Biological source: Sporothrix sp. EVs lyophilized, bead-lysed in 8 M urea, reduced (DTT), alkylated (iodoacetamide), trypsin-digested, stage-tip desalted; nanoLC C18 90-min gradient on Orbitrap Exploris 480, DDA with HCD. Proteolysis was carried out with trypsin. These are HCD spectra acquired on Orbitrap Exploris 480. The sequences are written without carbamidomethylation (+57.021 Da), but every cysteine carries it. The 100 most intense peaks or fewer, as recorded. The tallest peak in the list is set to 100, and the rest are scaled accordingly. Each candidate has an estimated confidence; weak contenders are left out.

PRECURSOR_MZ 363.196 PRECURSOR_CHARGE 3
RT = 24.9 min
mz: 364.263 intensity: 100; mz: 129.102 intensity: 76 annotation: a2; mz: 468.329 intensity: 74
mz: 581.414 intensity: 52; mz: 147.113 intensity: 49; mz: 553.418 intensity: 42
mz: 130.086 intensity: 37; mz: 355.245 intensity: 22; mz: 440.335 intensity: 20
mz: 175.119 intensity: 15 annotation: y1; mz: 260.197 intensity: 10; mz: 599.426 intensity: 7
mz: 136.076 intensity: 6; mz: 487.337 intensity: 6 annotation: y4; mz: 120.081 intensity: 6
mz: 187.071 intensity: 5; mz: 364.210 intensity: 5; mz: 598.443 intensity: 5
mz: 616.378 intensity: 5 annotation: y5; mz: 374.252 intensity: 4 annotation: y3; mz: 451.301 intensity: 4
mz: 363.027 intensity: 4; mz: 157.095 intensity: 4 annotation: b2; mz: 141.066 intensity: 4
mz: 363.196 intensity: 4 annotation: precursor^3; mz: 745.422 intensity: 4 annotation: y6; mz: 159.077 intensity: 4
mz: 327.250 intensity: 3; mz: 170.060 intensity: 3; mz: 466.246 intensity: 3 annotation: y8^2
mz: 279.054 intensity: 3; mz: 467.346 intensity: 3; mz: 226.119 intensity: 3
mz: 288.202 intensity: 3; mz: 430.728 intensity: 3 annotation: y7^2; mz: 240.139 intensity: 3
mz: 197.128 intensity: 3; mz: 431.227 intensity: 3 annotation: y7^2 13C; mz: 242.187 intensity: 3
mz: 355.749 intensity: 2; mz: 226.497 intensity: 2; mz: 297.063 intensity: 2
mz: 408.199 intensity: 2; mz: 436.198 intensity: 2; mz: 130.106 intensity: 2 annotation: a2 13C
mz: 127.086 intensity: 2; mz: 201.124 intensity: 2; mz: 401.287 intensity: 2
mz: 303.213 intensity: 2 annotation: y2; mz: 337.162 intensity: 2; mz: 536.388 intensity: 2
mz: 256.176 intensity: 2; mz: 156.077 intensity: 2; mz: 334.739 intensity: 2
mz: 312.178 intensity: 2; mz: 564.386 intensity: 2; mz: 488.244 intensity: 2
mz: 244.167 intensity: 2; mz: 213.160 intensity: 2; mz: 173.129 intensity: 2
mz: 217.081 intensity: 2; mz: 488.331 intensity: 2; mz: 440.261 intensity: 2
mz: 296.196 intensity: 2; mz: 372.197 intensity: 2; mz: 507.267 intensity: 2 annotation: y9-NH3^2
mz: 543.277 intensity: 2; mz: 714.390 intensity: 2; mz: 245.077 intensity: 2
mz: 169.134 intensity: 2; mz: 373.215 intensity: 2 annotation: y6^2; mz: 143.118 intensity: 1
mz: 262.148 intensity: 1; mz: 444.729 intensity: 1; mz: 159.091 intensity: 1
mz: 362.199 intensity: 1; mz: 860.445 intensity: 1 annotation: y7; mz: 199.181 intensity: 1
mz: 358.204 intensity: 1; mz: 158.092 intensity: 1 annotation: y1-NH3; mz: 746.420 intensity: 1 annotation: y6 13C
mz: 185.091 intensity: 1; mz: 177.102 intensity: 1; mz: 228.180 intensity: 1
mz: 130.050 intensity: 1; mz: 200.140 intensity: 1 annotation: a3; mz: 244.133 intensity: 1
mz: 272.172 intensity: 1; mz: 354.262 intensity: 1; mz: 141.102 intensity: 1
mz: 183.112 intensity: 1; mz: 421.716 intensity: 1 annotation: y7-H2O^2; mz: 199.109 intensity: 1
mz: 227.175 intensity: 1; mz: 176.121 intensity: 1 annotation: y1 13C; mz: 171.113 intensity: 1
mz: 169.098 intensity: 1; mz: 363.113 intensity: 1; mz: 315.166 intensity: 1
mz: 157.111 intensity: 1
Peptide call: GVADEELAKR [very strong, 99%]
Modified residues: none; Explained intensity: 20%; Backbone bonds with an ion: 8 of 9; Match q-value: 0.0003; Order not shown by the fragments: G1-V2